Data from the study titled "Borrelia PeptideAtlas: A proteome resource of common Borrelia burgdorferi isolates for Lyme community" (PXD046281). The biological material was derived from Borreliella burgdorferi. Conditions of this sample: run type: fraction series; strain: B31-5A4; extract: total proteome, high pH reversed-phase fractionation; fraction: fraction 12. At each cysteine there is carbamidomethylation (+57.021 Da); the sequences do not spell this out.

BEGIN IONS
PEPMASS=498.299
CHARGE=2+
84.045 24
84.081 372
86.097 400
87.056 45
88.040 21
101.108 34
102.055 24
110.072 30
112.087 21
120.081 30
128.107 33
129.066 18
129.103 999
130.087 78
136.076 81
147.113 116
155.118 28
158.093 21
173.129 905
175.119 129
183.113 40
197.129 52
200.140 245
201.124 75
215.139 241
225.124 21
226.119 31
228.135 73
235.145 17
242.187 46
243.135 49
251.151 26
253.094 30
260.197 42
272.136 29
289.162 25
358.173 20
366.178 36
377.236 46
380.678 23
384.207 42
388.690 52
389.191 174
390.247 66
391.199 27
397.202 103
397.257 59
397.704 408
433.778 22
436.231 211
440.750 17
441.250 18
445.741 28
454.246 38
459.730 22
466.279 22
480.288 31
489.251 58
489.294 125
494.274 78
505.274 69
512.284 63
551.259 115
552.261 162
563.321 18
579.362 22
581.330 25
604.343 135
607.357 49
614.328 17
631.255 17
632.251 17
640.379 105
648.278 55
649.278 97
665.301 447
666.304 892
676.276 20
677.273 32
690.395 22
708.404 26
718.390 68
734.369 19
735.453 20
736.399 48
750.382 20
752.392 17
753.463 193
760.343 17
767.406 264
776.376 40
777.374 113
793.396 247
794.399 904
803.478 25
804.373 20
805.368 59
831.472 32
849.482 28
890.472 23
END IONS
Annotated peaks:
* 147.113 = y1 +K
* 260.197 = y2 +I
* 397.257 = y3 +H
* 512.284 = y4 +N(deam)
* 753.463 = y6 +KL
* 377.236 = y6^2
* 243.135 = b2 +LE
* 736.399 = b6
* 849.482 = b7 +I
* 129.103 = y1-H2O
* 130.087 = y1-NH3
* 242.187 = y2-H2O
* 494.274 = y4-H2O
* 225.124 = b2-H2O
* 581.330 = b5-H2O
* 718.390 = b6-H2O
* 831.472 = b7-H2O
* 215.139 = a2
* 708.404 = a6
* 489.294 = precursor-H2O^2
* 84.045 = E-H2O immonium
* 84.081 = K-NH3 immonium
* 86.097 = L/I immonium
* 101.108 = K immonium
* 102.055 = E immonium
* 110.072 = H immonium
Interpretation: LEKLN(deam)HIK (firm, 98%)
Mods: deamidation on N5
Monoisotopic mass: 994.5811 Da
Bonds covered: 5 of 7
Observed mass: 994.583 Da
Residues the ladder does not order: L1-E2, K3-L4